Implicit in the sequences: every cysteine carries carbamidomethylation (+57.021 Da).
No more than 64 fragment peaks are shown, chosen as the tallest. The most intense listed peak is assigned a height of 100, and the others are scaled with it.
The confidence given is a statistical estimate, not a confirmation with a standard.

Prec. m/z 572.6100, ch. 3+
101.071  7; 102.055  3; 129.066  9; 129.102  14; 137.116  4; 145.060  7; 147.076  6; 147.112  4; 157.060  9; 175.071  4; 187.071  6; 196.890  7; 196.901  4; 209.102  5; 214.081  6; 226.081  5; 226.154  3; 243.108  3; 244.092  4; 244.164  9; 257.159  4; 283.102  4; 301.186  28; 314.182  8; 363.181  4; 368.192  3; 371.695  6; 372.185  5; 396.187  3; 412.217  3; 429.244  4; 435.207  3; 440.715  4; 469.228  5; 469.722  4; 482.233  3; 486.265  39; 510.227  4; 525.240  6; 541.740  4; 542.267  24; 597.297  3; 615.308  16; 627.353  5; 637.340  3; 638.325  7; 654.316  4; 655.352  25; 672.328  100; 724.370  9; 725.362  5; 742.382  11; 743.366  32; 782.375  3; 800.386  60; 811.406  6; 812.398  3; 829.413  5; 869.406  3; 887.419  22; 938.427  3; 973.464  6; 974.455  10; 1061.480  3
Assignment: KNQGGGLSSSGAGEGQGPK, probability 90%
Precursor error: -8.9 ppm | Matched intensity: 87% | Backbone bonds with an ion: 13 of 18 | Source protein: Bifunctional glutamate/proline--tRNA ligase (EPRS1, P07814) | Position in protein: 991-1009 | Species: Homo sapiens | Observed mass: 1714.808 Da
Ions assigned:
672.33 y7
800.39 y9
486.27 y5
743.37 y8
301.19 y3
655.35 b7
542.27 b6
887.42 y10
615.31 y6
129.10 y1-H2O
742.38 b8
974.46 y11
724.37 b8-H2O
157.06 int. SS-H2O
244.16 y2
129.07 int. GA
101.07 imm Q
638.33 b7-NH3
145.06 int. SG
371.70 b8(2+)
973.46 b11
811.41 b9-H2O
147.08 int. SS-CO
525.24 b6-NH3
187.07 int. GE
829.41 b9
627.35 a7
372.19 y8(2+)
226.08 int. GEG-H2O
429.24 y4
244.09 int. GEG
363.18 b8-NH3(2+)
147.11 y1
654.32 y7-H2O
175.07 int. SS
869.41 y10-H2O
597.30 y6-H2O
243.11 int. NQ
226.15 y2-H2O
412.22 y4-NH3
782.38 y9-H2O
435.21 y10-H2O(2+)
1061.48 y12
637.34 b7-H2O
102.06 imm E

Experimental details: The sample under study is from Homo sapiens. Conditions of this sample: strain: HEK293; material: cells; extract: total proteome; method: SILAC labelling; fraction: 11. The spectra were recorded with HCD fragmentation.